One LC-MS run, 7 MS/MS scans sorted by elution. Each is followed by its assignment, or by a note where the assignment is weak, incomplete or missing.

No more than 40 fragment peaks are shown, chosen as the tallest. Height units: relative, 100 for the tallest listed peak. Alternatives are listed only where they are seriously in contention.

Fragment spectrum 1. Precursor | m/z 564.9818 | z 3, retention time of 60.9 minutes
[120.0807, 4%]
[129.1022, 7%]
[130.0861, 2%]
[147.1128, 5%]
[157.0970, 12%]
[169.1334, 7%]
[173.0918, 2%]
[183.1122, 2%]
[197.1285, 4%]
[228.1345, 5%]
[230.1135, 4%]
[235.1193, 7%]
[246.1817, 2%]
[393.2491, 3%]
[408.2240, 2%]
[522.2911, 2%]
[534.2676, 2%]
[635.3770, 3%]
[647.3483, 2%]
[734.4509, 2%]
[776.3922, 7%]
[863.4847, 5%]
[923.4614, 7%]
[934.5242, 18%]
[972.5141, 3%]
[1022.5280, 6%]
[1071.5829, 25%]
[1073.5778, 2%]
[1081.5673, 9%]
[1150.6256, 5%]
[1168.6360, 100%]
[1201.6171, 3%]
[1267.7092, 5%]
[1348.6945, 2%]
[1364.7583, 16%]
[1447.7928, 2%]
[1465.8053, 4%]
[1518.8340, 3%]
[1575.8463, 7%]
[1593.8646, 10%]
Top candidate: VGATPVPHAEVLEFVK (0.99)
Stretches of unproven order: none
Fragment annotation:
[120.0807, 4%] = imm(F)
[129.1022, 7%] = a2
[130.0861, 2%] = y1-17
[147.1128, 5%] = y1
[157.0970, 12%] = b2
[169.1334, 7%] = ?
[173.0918, 2%] = AT internal
[183.1122, 2%] = ?
[197.1285, 4%] = y3(2+)
[228.1345, 5%] = b3
[230.1135, 4%] = GAT internal
[235.1193, 7%] = PH internal
[246.1817, 2%] = y2
[393.2491, 3%] = y3
[408.2240, 2%] = b5-18
[522.2911, 2%] = y4
[534.2676, 2%] = PHAEV internal
[635.3770, 3%] = y5
[647.3483, 2%] = PHAEVL internal
[734.4509, 2%] = y6
[776.3922, 7%] = ?
[863.4847, 5%] = y7
[923.4614, 7%] = ?
[934.5242, 18%] = y8
[972.5141, 3%] = ?
[1022.5280, 6%] = ?
[1071.5829, 25%] = y9
[1073.5778, 2%] = ?
[1081.5673, 9%] = ?
[1150.6256, 5%] = y10-18
[1168.6360, 100%] = y10
[1201.6171, 3%] = ?
[1267.7092, 5%] = y11
[1348.6945, 2%] = ?
[1364.7583, 16%] = y12
[1447.7928, 2%] = y13-18
[1465.8053, 4%] = y13
[1518.8340, 3%] = y14-18
[1575.8463, 7%] = y15-18
[1593.8646, 10%] = y15

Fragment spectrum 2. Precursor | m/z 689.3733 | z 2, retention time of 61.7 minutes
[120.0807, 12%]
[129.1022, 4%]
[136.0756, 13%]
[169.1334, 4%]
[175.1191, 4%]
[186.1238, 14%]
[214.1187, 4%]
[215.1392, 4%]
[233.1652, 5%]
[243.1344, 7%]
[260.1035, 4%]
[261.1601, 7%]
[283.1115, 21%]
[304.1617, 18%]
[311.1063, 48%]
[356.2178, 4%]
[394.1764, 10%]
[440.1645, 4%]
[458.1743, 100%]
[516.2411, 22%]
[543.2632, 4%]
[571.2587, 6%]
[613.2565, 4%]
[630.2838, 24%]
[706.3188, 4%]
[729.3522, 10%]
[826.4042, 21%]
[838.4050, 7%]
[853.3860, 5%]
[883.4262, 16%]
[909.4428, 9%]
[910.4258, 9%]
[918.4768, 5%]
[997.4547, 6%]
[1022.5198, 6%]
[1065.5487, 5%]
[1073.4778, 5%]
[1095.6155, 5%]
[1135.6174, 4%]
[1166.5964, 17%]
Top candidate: IELIASENFVSR (0.85)
Stretches of unproven order: I1-E2, S6-S11
Fragment annotation:
[120.0807, 12%] = imm(F)
[129.1022, 4%] = ?
[136.0756, 13%] = ?
[169.1334, 4%] = ?
[175.1191, 4%] = y1
[186.1238, 14%] = ?
[214.1187, 4%] = ?
[215.1392, 4%] = a2
[233.1652, 5%] = ?
[243.1344, 7%] = b2
[260.1035, 4%] = ?
[261.1601, 7%] = ?
[283.1115, 21%] = ?
[304.1617, 18%] = ?
[311.1063, 48%] = ?
[356.2178, 4%] = b3
[394.1764, 10%] = ?
[440.1645, 4%] = ?
[458.1743, 100%] = ?
[516.2411, 22%] = ?
[543.2632, 4%] = ?
[571.2587, 6%] = ?
[613.2565, 4%] = ?
[630.2838, 24%] = ?
[706.3188, 4%] = ?
[729.3522, 10%] = ?
[826.4042, 21%] = ?
[838.4050, 7%] = y7
[853.3860, 5%] = ?
[883.4262, 16%] = ?
[909.4428, 9%] = y8
[910.4258, 9%] = ?
[918.4768, 5%] = ?
[997.4547, 6%] = ?
[1022.5198, 6%] = y9
[1065.5487, 5%] = ?
[1073.4778, 5%] = ?
[1095.6155, 5%] = ?
[1135.6174, 4%] = y10
[1166.5964, 17%] = ?

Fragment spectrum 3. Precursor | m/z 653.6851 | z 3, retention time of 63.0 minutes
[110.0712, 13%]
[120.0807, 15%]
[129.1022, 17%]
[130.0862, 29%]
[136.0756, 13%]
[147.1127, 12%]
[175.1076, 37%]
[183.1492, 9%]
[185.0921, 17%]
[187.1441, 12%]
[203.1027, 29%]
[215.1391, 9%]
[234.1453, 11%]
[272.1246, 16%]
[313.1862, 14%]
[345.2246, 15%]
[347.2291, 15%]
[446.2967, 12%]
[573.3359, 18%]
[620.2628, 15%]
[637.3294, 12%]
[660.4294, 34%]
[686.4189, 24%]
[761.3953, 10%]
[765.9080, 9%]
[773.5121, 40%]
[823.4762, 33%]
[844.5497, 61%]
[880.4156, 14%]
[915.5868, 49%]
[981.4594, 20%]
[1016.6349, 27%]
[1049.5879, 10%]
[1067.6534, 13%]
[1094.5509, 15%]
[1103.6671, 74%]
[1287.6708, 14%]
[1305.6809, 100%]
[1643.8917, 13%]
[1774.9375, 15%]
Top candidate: LGQNLGAPILTNDYNLNK as its M+1 isotope (0.60)
Fragment annotation:
[110.0712, 13%] = ?
[120.0807, 15%] = ?
[129.1022, 17%] = y1-18
[130.0862, 29%] = y1-17
[136.0756, 13%] = imm(Y)
[147.1127, 12%] = y1
[175.1076, 37%] = ?
[183.1492, 9%] = ?
[185.0921, 17%] = ?
[187.1441, 12%] = ?
[203.1027, 29%] = ?
[215.1391, 9%] = ?
[234.1453, 11%] = ?
[272.1246, 16%] = ?
[313.1862, 14%] = ?
[345.2246, 15%] = ?
[347.2291, 15%] = ?
[446.2967, 12%] = ?
[573.3359, 18%] = ?
[620.2628, 15%] = ?
[637.3294, 12%] = b7-17
[660.4294, 34%] = ?
[686.4189, 24%] = ?
[761.3953, 10%] = ?
[765.9080, 9%] = ?
[773.5121, 40%] = ?
[823.4762, 33%] = ?
[844.5497, 61%] = ?
[880.4156, 14%] = y7
[915.5868, 49%] = ?
[981.4594, 20%] = y8
[1016.6349, 27%] = ?
[1049.5879, 10%] = ?
[1067.6534, 13%] = ?
[1094.5509, 15%] = y9
[1103.6671, 74%] = ?
[1287.6708, 14%] = y11-17
[1305.6809, 100%] = ?
[1643.8917, 13%] = ?
[1774.9375, 15%] = ?

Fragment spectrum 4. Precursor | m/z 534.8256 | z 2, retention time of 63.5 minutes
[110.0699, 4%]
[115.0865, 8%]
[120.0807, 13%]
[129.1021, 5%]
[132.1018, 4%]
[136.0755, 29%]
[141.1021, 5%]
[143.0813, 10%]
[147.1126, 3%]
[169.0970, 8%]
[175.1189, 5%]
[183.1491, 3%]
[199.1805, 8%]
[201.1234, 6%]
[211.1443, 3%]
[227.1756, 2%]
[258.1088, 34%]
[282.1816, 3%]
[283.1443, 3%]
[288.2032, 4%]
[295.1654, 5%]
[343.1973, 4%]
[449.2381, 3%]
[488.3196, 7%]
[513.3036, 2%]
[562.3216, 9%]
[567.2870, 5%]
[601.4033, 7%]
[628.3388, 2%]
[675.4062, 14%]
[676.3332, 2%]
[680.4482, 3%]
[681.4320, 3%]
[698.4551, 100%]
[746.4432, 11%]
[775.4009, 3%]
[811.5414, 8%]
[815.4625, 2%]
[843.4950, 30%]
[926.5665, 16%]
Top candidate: AADLPLTVLR (0.99)
Stretches of unproven order: T7-V8
Fragment annotation:
[110.0699, 4%] = ?
[115.0865, 8%] = a2
[120.0807, 13%] = ?
[129.1021, 5%] = ?
[132.1018, 4%] = ?
[136.0755, 29%] = ?
[141.1021, 5%] = ?
[143.0813, 10%] = b2
[147.1126, 3%] = ?
[169.0970, 8%] = ?
[175.1189, 5%] = y1
[183.1491, 3%] = LP-28 internal
[199.1805, 8%] = ?
[201.1234, 6%] = TV internal
[211.1443, 3%] = LP internal
[227.1756, 2%] = ?
[258.1088, 34%] = b3
[282.1816, 3%] = ?
[283.1443, 3%] = ?
[288.2032, 4%] = y2
[295.1654, 5%] = ?
[343.1973, 4%] = ?
[449.2381, 3%] = ?
[488.3196, 7%] = y4
[513.3036, 2%] = ?
[562.3216, 9%] = ?
[567.2870, 5%] = ?
[601.4033, 7%] = y5
[628.3388, 2%] = ?
[675.4062, 14%] = ?
[676.3332, 2%] = ?
[680.4482, 3%] = y6-18
[681.4320, 3%] = y6-17
[698.4551, 100%] = y6
[746.4432, 11%] = ?
[775.4009, 3%] = ?
[811.5414, 8%] = y7
[815.4625, 2%] = ?
[843.4950, 30%] = ?
[926.5665, 16%] = y8

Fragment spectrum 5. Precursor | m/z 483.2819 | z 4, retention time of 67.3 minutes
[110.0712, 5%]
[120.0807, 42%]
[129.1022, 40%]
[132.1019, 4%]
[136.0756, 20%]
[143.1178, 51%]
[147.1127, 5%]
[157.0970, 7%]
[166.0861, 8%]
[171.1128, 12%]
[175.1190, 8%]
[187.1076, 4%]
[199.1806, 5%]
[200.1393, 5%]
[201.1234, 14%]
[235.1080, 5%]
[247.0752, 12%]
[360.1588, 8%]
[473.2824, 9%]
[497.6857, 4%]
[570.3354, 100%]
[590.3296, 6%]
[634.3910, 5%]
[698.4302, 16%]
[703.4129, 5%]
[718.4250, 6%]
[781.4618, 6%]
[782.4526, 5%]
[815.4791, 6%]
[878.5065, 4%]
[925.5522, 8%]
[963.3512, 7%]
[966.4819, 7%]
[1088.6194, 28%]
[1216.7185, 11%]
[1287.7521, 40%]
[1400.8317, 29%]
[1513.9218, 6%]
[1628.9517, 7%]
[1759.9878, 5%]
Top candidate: GLMDIIAKYNIKPGAVAR (0.90)
Stretches of unproven order: G1-L2, N10-I11, G14-A17
Fragment annotation:
[110.0712, 5%] = ?
[120.0807, 42%] = ?
[129.1022, 40%] = ?
[132.1019, 4%] = ?
[136.0756, 20%] = imm(Y)
[143.1178, 51%] = a2
[147.1127, 5%] = ?
[157.0970, 7%] = ?
[166.0861, 8%] = ?
[171.1128, 12%] = b2
[175.1190, 8%] = y1
[187.1076, 4%] = ?
[199.1806, 5%] = ?
[200.1393, 5%] = AK internal
[201.1234, 14%] = ?
[235.1080, 5%] = ?
[247.0752, 12%] = MD internal
[360.1588, 8%] = LMD internal
[473.2824, 9%] = y5
[497.6857, 4%] = ?
[570.3354, 100%] = y6
[590.3296, 6%] = ?
[634.3910, 5%] = ?
[698.4302, 16%] = y7
[703.4129, 5%] = ?
[718.4250, 6%] = ?
[781.4618, 6%] = ?
[782.4526, 5%] = ?
[815.4791, 6%] = ?
[878.5065, 4%] = ?
[925.5522, 8%] = y9
[963.3512, 7%] = ?
[966.4819, 7%] = ?
[1088.6194, 28%] = y10
[1216.7185, 11%] = y11
[1287.7521, 40%] = y12
[1400.8317, 29%] = y13
[1513.9218, 6%] = y14
[1628.9517, 7%] = y15
[1759.9878, 5%] = y16

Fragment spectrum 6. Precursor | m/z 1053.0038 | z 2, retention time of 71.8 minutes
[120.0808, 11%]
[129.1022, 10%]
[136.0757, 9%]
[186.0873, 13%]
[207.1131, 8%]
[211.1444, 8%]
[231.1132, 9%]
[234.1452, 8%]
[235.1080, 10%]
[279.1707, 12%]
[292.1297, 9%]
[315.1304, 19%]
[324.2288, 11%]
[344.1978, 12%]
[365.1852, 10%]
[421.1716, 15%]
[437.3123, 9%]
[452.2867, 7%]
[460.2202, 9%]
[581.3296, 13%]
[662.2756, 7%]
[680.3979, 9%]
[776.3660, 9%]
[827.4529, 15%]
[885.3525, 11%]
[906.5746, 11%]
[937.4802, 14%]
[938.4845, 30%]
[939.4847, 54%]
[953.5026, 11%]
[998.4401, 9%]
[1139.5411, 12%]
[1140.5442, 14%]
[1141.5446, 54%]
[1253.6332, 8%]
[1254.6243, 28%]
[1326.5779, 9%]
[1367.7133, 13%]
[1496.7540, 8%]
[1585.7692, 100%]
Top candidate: SFGEVPC[+57.0215]DFLHDIGGVDKL (0.70)
Fragment annotation:
[120.0808, 11%] = imm(F)
[129.1022, 10%] = ?
[136.0757, 9%] = ?
[186.0873, 13%] = ?
[207.1131, 8%] = a2
[211.1444, 8%] = ?
[231.1132, 9%] = ?
[234.1452, 8%] = ?
[235.1080, 10%] = b2
[279.1707, 12%] = ?
[292.1297, 9%] = b3
[315.1304, 19%] = ?
[324.2288, 11%] = ?
[344.1978, 12%] = ?
[365.1852, 10%] = ?
[421.1716, 15%] = b4
[437.3123, 9%] = ?
[452.2867, 7%] = ?
[460.2202, 9%] = ?
[581.3296, 13%] = ?
[662.2756, 7%] = ?
[680.3979, 9%] = ?
[776.3660, 9%] = ?
[827.4529, 15%] = ?
[885.3525, 11%] = ?
[906.5746, 11%] = ?
[937.4802, 14%] = ?
[938.4845, 30%] = ?
[939.4847, 54%] = ?
[953.5026, 11%] = y9
[998.4401, 9%] = ?
[1139.5411, 12%] = ?
[1140.5442, 14%] = ?
[1141.5446, 54%] = ?
[1253.6332, 8%] = ?
[1254.6243, 28%] = ?
[1326.5779, 9%] = ?
[1367.7133, 13%] = ?
[1496.7540, 8%] = ?
[1585.7692, 100%] = y14

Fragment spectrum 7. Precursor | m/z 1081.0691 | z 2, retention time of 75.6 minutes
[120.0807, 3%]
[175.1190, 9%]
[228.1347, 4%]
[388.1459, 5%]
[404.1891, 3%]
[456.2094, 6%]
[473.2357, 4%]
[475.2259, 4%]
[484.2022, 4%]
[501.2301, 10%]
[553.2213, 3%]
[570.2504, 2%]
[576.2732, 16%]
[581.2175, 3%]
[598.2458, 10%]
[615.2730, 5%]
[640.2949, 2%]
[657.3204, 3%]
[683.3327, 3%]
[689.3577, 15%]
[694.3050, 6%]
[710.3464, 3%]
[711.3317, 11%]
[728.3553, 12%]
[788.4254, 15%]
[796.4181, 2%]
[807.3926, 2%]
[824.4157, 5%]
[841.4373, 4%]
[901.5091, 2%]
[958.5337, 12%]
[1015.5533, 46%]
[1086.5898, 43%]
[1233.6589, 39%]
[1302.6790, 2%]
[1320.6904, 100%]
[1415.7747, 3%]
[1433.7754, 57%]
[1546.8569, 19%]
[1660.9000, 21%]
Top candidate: ASDNLNLLSFAGGIVITANDR (0.99)
Stretches of unproven order: A1-N4, N19-D20
Fragment annotation:
[120.0807, 3%] = imm(F)
[175.1190, 9%] = y1
[228.1347, 4%] = NL internal
[388.1459, 5%] = b4
[404.1891, 3%] = y3
[456.2094, 6%] = ?
[473.2357, 4%] = a5
[475.2259, 4%] = y4
[484.2022, 4%] = b5-17
[501.2301, 10%] = b5
[553.2213, 3%] = ?
[570.2504, 2%] = ?
[576.2732, 16%] = y5
[581.2175, 3%] = ?
[598.2458, 10%] = b6-17
[615.2730, 5%] = b6
[640.2949, 2%] = ?
[657.3204, 3%] = ?
[683.3327, 3%] = ?
[689.3577, 15%] = y6
[694.3050, 6%] = ?
[710.3464, 3%] = b7-18
[711.3317, 11%] = b7-17
[728.3553, 12%] = b7
[788.4254, 15%] = y7
[796.4181, 2%] = ?
[807.3926, 2%] = ?
[824.4157, 5%] = b8-17
[841.4373, 4%] = b8
[901.5091, 2%] = y8
[958.5337, 12%] = y9
[1015.5533, 46%] = y10
[1086.5898, 43%] = y11
[1233.6589, 39%] = y12
[1302.6790, 2%] = y13-18
[1320.6904, 100%] = y13
[1415.7747, 3%] = y14-18
[1433.7754, 57%] = y14
[1546.8569, 19%] = y15
[1660.9000, 21%] = y16

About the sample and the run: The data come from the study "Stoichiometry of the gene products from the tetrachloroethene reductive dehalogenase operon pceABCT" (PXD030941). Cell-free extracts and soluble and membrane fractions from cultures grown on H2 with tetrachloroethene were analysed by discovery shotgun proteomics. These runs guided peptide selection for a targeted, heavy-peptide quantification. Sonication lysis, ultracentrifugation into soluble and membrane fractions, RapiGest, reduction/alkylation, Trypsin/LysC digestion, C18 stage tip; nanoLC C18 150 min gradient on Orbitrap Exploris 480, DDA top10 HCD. The protein sample was treated with trypsin for digestion. Data were collected on Orbitrap Exploris 480.